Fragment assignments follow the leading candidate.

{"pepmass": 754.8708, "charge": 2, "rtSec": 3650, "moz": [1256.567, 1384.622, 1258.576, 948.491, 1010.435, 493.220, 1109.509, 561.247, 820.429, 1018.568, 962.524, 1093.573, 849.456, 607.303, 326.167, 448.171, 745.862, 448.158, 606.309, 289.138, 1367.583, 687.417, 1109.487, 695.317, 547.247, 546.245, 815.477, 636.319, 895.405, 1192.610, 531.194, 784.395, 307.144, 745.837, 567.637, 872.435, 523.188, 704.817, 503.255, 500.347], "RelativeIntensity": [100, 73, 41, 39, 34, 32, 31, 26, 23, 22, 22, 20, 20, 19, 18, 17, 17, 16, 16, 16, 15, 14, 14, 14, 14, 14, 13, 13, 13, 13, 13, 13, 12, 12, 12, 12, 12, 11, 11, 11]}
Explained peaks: y7 at 948.49; y3 at 493.22; b5 at 561.25; y6 at 820.43; b4 at 448.17; p-H2O++ at 745.86; y4 at 606.31; a3 at 289.14; y9 at 1192.61; y2 at 307.14
First choice: C[Carbamidomethyl]GVMLQTLIWC[Carbamidomethyl]K [confident, 99%]
Formula: C66H109N17O17S3
Calculated mass: 1507.7349 Da
Explained intensity: 25%
Backbone bonds with an ion: 7 of 11
Neutral mass: 1507.727 Da

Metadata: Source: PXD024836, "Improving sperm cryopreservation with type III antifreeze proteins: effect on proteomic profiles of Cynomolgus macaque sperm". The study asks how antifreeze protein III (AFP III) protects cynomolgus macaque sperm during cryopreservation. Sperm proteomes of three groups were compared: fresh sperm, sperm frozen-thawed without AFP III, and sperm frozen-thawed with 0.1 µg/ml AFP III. Experimental condition: organism: Macaca fascicularis; material: sperm. The protein sample was treated with trypsin for digestion. Measured on timsTOF Pro.